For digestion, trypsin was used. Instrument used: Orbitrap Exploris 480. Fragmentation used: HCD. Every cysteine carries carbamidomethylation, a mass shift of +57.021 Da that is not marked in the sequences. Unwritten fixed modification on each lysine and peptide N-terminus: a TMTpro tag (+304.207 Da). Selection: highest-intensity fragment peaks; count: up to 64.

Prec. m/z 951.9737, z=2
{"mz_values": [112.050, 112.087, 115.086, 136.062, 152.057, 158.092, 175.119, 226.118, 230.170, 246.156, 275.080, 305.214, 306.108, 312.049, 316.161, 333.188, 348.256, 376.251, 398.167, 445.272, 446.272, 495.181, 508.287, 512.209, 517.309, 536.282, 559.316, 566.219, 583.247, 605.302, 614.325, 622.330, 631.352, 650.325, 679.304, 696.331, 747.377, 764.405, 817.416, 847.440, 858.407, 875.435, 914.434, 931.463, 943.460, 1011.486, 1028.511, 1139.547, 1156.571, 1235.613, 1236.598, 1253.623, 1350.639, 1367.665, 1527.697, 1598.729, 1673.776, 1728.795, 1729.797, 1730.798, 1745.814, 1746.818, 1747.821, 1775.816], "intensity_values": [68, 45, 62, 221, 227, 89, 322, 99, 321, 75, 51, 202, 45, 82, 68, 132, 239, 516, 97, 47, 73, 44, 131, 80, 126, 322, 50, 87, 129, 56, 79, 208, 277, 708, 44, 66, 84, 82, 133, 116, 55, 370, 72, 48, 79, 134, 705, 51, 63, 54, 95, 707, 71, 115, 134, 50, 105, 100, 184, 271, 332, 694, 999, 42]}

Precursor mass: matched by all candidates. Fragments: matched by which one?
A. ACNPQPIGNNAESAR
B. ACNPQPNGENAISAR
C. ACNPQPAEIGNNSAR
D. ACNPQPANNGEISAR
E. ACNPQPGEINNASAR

ACNPQPNGENAISAR, labeled B.

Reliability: 99%
Ion assignments: R-NH3 immonium 112.087, y1-NH3+ 158.092, y1+ 175.119, int. PQ 226.118, y2+ 246.156, int. CN 275.080, tag ion 305.214, y3-NH3+ 316.161, y3+ 333.188, a1+ 348.256, b1+ 376.251, int. PNGE 398.167, y4+ 446.272, a2+ 508.287, int. PNGEN 512.209, y5+ 517.309, b2+ 536.282, int. PNGENA 583.247, y6-NH3+ 614.325, a3+ 622.330, y6+ 631.352, b3+ 650.325, b4+ 747.377, y8+ 817.416, a5+ 847.440, b5-NH3+ 858.407, b5+ 875.435, y9-NH3+ 914.434, y9+ 931.463, prec-NH3++ 943.460, y10-NH3+ 1011.486, y10+ 1028.511, y11-NH3+ 1139.547, y11+ 1156.571, y12-H2O+ 1235.613, y12-NH3+ 1236.598, y12+ 1253.623, y13-NH3+ 1350.639, y13+ 1367.665, y14+ 1527.697